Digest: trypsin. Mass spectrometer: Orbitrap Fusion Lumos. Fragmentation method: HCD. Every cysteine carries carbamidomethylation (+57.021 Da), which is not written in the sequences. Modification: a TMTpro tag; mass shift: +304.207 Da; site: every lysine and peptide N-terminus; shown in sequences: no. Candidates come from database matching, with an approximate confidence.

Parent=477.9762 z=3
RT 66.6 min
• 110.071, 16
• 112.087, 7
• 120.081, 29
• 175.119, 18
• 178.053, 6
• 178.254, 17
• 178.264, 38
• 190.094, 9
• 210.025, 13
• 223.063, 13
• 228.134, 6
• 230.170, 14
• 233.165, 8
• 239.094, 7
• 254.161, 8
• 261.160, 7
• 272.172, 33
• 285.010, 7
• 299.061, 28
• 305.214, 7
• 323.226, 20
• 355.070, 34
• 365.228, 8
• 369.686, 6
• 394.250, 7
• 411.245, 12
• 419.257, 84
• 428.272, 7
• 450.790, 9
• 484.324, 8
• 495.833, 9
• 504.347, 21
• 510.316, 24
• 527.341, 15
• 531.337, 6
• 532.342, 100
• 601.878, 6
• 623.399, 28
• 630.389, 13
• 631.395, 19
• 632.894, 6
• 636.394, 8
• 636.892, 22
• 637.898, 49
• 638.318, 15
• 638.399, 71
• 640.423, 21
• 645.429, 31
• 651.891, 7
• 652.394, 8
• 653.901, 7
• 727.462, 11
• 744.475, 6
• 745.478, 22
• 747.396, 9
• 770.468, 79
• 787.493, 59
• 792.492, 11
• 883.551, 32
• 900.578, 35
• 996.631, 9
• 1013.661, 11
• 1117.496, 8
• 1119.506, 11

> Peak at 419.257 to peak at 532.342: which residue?
A difference of 113.085 is observed; it matches leucine or isoleucine (L/I), residue mass 113.084.

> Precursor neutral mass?
1430.907 Da [(m/z − 1.00728) × 3].

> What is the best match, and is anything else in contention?
NIIFLVRPR (99%)

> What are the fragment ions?
175.119 -> y1 +R, 272.172 -> y2 +P, 428.272 -> y3 +R, 527.341 -> y4 +V, 640.423 -> y5 +L, 787.493 -> y6 +F, 394.250 -> y6 2+, 900.578 -> y7 +I, 450.790 -> y7 2+, 1013.661 -> y8 +I, 419.257 -> b1 +N, 532.342 -> b2 +I, 645.429 -> b3 +I, 792.492 -> b4 +F, 254.161 -> y2-H2O, 411.245 -> y3-NH3, 510.316 -> y4-NH3, 623.399 -> y5-NH3, 770.468 -> y6-NH3, 883.551 -> y7-NH3, 996.631 -> y8-NH3, 504.347 -> a2, 233.165 -> int(IF-CO), 261.160 -> int(IF), 112.087 -> imm. R-NH3, 120.081 -> imm. F, 305.214 -> whole tag

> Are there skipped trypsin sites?
None.